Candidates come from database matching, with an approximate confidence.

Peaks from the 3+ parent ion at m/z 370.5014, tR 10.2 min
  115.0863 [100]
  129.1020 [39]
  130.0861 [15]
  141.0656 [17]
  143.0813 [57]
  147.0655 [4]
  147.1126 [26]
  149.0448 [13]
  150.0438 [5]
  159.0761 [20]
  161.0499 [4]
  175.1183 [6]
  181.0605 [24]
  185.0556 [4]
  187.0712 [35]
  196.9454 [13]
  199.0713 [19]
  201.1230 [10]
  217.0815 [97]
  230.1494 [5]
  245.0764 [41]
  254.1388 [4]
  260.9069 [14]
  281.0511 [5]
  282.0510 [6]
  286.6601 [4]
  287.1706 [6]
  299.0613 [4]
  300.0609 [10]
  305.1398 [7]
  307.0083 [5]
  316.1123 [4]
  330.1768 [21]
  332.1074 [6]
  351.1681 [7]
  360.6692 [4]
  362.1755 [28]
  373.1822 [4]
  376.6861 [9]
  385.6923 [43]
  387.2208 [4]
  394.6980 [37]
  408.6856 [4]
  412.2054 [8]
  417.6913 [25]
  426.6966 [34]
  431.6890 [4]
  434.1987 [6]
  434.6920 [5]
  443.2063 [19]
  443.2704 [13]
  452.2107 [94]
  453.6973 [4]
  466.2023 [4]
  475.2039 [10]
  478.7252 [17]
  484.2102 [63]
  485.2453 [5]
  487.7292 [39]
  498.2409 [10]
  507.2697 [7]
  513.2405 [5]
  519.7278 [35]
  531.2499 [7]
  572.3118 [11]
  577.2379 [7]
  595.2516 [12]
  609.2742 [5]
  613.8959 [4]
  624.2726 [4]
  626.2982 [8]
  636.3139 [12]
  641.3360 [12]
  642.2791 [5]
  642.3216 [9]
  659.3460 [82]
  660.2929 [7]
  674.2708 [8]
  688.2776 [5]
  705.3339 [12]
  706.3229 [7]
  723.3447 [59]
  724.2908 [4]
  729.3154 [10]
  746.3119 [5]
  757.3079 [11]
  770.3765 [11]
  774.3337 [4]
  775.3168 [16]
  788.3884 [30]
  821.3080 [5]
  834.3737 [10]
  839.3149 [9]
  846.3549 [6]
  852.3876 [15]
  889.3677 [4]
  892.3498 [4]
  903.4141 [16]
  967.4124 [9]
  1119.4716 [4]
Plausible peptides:
- AADESERGM[Oxidation]K | confident
Molecular formula: C42H72N14O19S; Matched intensity: 57%; Observed mass: 1108.482 Da; Residues whose order the peaks leave open: G8-M9
Annotated peaks: 147.11 -> y1, 351.17 -> y3, 507.27 -> y4, 254.14 -> y4++, 636.31 -> y5, 723.34 -> y6, 362.18 -> y6++, 852.39 -> y7, 426.70 -> y7++, 967.41 -> y8, 484.21 -> y8++, 519.73 -> y9++, 143.08 -> b2, 129.10 -> y1-H2O, 130.09 -> y1-NH3, 230.15 -> y2-CH4SO, 287.17 -> y3-CH4SO, 443.27 -> y4-CH4SO, 572.31 -> y5-CH4SO, 659.35 -> y6-CH4SO, 705.33 -> y6-H2O, 706.32 -> y6-NH3, 330.18 -> y6-CH4SO++, 788.39 -> y7-CH4SO, 834.37 -> y7-H2O, 394.70 -> y7-CH4SO++, 417.69 -> y7-H2O++, 903.41 -> y8-CH4SO, 452.21 -> y8-CH4SO++, 475.20 -> y8-H2O++, 487.73 -> y9-CH4SO++, 115.09 -> a2, 316.11 -> int. ADE, 332.11 -> int. DES, 373.18 -> int. SER

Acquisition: Origin (species): Homo sapiens. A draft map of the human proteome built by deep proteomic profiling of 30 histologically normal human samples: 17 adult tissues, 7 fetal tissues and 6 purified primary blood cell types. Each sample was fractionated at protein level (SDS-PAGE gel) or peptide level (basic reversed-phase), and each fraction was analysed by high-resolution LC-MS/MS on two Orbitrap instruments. The sample: clinical group: histologically normal; time: adult; material: urinary bladder; extract: SDS-PAGE gel protein fractionation; method: gel fractionation, LTQ Orbitrap Elite; fraction: 19. Digestion enzyme: trypsin. Fragmentation was carried out by HCD.